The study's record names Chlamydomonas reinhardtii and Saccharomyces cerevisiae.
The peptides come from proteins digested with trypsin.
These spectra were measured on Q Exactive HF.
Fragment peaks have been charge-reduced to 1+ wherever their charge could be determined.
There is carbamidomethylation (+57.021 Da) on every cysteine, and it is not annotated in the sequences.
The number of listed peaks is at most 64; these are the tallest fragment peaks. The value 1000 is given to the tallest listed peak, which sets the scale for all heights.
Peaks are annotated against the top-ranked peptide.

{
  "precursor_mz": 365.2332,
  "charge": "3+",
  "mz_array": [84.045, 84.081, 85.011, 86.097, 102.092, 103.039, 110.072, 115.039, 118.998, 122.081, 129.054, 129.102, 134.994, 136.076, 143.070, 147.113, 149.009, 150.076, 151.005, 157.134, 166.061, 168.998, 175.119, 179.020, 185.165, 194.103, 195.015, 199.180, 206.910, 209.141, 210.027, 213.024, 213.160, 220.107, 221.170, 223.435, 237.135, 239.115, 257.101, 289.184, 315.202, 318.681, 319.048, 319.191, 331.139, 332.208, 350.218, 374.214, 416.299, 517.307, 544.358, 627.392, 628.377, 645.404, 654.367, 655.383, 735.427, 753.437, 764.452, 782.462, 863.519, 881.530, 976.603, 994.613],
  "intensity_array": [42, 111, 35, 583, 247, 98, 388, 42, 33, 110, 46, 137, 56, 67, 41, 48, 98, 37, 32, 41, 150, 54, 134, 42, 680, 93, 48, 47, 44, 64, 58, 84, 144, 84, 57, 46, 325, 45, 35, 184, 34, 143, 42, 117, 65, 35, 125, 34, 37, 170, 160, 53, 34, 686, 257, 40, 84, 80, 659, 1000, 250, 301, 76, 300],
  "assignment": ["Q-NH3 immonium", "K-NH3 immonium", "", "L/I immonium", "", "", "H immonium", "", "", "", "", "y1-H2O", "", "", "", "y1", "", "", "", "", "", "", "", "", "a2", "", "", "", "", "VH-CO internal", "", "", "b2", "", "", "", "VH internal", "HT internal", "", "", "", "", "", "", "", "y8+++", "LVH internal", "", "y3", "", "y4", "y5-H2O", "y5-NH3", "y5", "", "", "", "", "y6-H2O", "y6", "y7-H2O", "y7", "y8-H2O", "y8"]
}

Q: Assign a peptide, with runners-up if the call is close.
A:
1. VLVHTQIRK [0.99]